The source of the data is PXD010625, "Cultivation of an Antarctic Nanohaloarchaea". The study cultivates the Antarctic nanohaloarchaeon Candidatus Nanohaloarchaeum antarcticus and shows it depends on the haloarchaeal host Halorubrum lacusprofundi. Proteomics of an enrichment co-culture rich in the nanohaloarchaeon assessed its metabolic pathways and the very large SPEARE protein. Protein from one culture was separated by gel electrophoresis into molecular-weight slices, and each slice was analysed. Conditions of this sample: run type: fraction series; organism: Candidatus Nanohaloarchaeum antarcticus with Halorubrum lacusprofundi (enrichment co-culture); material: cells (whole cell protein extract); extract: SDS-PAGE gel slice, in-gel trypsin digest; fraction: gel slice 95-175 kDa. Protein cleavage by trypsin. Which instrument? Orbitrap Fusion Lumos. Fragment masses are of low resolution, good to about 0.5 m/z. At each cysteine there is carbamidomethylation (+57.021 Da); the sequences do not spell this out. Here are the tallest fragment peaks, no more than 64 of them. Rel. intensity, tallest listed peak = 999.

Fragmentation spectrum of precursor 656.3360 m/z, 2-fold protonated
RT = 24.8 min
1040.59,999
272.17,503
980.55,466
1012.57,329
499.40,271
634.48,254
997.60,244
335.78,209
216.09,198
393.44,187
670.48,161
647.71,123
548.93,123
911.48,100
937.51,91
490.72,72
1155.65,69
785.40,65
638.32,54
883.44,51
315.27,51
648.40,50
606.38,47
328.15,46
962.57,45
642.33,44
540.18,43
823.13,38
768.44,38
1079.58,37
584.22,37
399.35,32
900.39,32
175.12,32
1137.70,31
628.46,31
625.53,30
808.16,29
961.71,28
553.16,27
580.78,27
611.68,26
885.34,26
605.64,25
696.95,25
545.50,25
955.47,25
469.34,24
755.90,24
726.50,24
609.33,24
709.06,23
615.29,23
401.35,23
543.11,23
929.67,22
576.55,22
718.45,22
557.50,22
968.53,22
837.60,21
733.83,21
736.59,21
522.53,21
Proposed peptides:
#1 TNVPDDLREPR | firm, 99%
Modifications: none
Chemical formula: C54H90N18O20
Monoisotopic mass: 1310.6579 Da
Precursor mass error: -0.3 ppm
Bond coverage: 8 of 10
Measured neutral mass: 1310.657 Da
Order not fixed by the main ion series: T1-N2, P4-D5
Annotated peaks:
1040.59,999 b9+
272.17,503 y2+
980.55,466 y8-NH3+
1012.57,329 a9+
499.40,271 y8++
634.48,254 ?
997.60,244 y8+
335.78,209 y5++
216.09,198 b2+
393.44,187 y6++
670.48,161 y5+
647.71,123 parent-H2O++
548.93,123 y9++
911.48,100 b8+
937.51,91 ?
490.72,72 ?
1155.65,69 ?
785.40,65 y6+
638.32,54 ?
883.44,51 ?
315.27,51 b3+
648.40,50 ?
606.38,47 ?
328.15,46 ?
962.57,45 ?
642.33,44 b6+
540.18,43 ?
823.13,38 ?
768.44,38 y6-NH3+
1079.58,37 y9-NH3+
584.22,37 ?
399.35,32 ?
900.39,32 ?
175.12,32 y1+
1137.70,31 b10+
628.46,31 ?
625.53,30 ?
808.16,29 ?
961.71,28 ?
553.16,27 ?
580.78,27 ?
611.68,26 ?
885.34,26 ?
605.64,25 ?
696.95,25 ?
545.50,25 ?
955.47,25 ?
469.34,24 ?
755.90,24 ?
726.50,24 ?
609.33,24 ?
709.06,23 ?
615.29,23 ?
401.35,23 y3+
543.11,23 ?
929.67,22 ?
576.55,22 ?
718.45,22 ?
557.50,22 y4+
968.53,22 ?
837.60,21 ?
733.83,21 ?
736.59,21 ?
522.53,21 ?